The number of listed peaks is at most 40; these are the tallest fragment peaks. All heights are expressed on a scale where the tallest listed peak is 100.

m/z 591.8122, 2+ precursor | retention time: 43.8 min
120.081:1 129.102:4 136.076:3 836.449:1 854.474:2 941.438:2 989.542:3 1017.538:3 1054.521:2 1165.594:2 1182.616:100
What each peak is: 941.44 is y8 | 1054.52 is y9 | 854.47 is b8 | 1017.54 is b9 | 836.45 is b8-H2O | 989.54 is a9 | 1182.62 is precursor | 120.08 is F immonium | 136.08 is Y immonium
Possible sequences:
* KLGKDPNTYF (0.90)
Molecular formula: C55H83N13O16 | Precursor error: +1.5 ppm | Share of listed intensity explained: 95% | Bonds covered: 4 of 9 | Organism: Homo sapiens | Measured neutral mass: 1181.610 Da | Order not shown by the fragments: G3-T8

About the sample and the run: Source organism: Homo sapiens. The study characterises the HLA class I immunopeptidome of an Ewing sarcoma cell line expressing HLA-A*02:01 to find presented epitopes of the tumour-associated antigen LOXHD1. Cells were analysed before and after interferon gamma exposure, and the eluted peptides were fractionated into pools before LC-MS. Recorded for this sample: run type: fraction series; strain: SK-N-MC expressing HLA-A*02:01; material: cells; health: Ewing sarcoma; treatment: untreated; extract: HLA class I peptides (bb7.2 immunoprecipitation); fraction: 9. The peptides were measured without protease digestion. The instrument in this experiment was Orbitrap Fusion.